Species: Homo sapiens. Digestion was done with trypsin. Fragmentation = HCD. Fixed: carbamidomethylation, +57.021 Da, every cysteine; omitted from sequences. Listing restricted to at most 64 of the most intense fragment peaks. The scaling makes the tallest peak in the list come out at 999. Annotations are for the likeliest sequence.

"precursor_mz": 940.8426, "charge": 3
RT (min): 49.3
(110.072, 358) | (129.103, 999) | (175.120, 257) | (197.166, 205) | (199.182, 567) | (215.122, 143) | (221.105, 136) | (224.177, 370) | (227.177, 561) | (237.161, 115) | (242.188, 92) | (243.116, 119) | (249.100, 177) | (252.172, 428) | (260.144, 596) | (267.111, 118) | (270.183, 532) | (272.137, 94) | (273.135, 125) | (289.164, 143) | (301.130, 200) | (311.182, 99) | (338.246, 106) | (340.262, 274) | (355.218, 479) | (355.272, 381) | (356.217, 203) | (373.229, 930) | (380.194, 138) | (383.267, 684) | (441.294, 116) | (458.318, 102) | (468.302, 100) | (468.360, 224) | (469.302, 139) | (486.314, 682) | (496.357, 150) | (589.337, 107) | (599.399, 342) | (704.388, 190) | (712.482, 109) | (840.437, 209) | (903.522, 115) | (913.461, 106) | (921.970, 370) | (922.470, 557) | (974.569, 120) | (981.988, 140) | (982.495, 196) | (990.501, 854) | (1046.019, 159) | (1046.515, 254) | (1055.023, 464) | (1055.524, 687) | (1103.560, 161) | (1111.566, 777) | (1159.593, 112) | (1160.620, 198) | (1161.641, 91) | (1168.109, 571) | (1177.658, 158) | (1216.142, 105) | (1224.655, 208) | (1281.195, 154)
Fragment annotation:
175.120 → y1 +R
289.164 → y2 +N
1177.658 → y9
589.337 → y9(2+)
840.437 → y14(2+)
921.970 → y15(2+) +Y
990.501 → y16(2+) +H
1055.023 → y17(2+) +E
1111.566 → y18(2+) +L
1168.109 → y19(2+) +I
1224.655 → y20(2+) +I
1281.195 → y21(2+) +L
260.144 → b2 +MK
373.229 → b3 +L
486.314 → b4 +I
599.399 → b5 +I
712.482 → b6 +L
272.137 → y2-17
704.388 → y5-17
903.522 → y7-17
913.461 → y15-17(2+)
981.988 → y16-17(2+)
1046.019 → y17-18(2+)
1046.515 → y17-17(2+)
1159.593 → y19-17(2+)
1216.142 → y20-17(2+)
243.116 → b2-17
355.218 → b3-18
468.302 → b4-18
458.318 → a4
199.182 → LI-28 internal
227.177 → LI internal
242.188 → KL internal
249.100 → EH-18 internal
267.111 → EH internal
273.135 → HY-28 internal
301.130 → HY internal
340.262 → LII internal
355.272 → KLI internal
356.217 → ILE internal
380.194 → LEH internal
468.360 → KLII internal
469.302 → IILE internal
110.072 → immonium H
922.470 → y15(2+) iso1
982.495 → y16-17(2+) iso1
1055.524 → y17(2+) iso1
Interpretation: MKLIILEHYSQASEWAAKYIRNR, 99%
Mods: none
Chemical formula: C128H202N36O34S
Mass error: +5.5 ppm
Matched intensity: 75%
Backbone bonds with an ion: 11 of 22
Source protein: Glucosamine-6-phosphate deaminase 1 (GNPDA1, P46926)
Location: 1-23
Residues whose order the peaks leave open: M1-K2, S10-E14, W15-R21